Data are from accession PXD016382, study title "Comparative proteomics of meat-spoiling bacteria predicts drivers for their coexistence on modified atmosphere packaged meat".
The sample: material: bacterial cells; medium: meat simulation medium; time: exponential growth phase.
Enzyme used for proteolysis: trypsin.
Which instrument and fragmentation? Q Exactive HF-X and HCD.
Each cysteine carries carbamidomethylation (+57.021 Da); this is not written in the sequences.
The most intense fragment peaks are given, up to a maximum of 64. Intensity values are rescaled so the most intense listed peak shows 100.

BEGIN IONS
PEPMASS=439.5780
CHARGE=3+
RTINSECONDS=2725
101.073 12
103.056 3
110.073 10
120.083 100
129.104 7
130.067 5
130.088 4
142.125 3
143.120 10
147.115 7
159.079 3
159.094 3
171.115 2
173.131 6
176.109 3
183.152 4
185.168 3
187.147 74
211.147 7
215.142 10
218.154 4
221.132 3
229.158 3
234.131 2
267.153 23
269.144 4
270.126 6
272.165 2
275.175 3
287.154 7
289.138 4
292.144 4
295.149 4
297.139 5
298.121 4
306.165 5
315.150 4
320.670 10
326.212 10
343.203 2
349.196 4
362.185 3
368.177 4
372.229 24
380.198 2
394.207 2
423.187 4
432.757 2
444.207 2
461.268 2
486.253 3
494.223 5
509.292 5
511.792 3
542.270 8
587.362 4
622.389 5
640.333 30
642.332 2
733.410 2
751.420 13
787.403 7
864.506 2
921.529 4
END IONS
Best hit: FFTGIEIHPGAK
Match confidence: 99%
Matched intensity: 46%
Backbone bonds with an ion: 9 of 11
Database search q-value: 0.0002
Neutral mass: 1315.712 Da
Ion assignments:
y1 147.115
y2 218.154
y3 275.175
y4 372.229
y5 509.292
y7 751.420
y8 864.506
y8++ 432.757
y9 921.529
y9++ 461.268
y10++ 511.792
b2 295.149
y1-H2O 129.104
y1-NH3 130.088
y7-H2O 733.410
a2 267.153
internal GI-CO 143.120
internal TG 159.079
internal GI 171.115
internal TGI 272.165
internal HPG 292.144
internal EIH-H2O 362.185
internal EIH 380.198
Imm-H 110.073
Imm-F 120.083
Apparently also in the isolation window: TIQWFPGHMAK/3 at m/z 439.23, with b2 215.142, b3 343.203, y3 349.196, y4 486.253, y6 640.333, y7 787.403